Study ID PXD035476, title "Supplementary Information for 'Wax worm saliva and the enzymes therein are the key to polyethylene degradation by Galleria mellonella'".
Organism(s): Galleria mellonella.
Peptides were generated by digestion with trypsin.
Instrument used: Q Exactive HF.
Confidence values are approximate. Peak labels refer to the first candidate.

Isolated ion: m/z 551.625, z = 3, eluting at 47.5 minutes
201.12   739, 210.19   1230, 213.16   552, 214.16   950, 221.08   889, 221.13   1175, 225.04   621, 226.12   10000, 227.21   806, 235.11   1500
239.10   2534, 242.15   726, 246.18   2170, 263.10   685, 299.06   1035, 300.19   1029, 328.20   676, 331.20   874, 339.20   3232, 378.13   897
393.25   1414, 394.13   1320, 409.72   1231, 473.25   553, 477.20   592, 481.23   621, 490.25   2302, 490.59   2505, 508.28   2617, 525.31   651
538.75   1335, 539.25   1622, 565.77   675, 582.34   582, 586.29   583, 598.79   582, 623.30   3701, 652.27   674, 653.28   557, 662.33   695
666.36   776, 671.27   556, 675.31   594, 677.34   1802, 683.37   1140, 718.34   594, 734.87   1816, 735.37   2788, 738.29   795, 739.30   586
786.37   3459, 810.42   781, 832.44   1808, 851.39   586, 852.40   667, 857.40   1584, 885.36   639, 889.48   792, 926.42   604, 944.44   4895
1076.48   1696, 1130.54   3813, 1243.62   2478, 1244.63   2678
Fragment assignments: [(944.44, "y8"), (1130.54, "y9"), (623.30, "y5"), (786.37, "y6"), (339.20, "int. PQI"), (735.37, "y12^2 M+1"), (1244.63, "y10 M+1"), (508.28, "y4"), (490.59, "y12^3 M+1"), (1243.62, "y10"), (490.25, "y12^3"), (246.18, "y2"), (734.87, "y12^2"), (677.34, "y11-H2O^2"), (857.40, "y7"), (393.25, "y3"), (394.13, "int. YDD"), (683.37, "int. PQIK(cm)SA"), (378.13, "int. DDF"), (565.77, "y9^2"), (525.31, "int. PQIK(cm)"), (926.42, "y8-H2O"), (477.20, "int. DDFV")]
Candidate sequences:
1. LAPQIK(cm)SAYDDFVK (75%)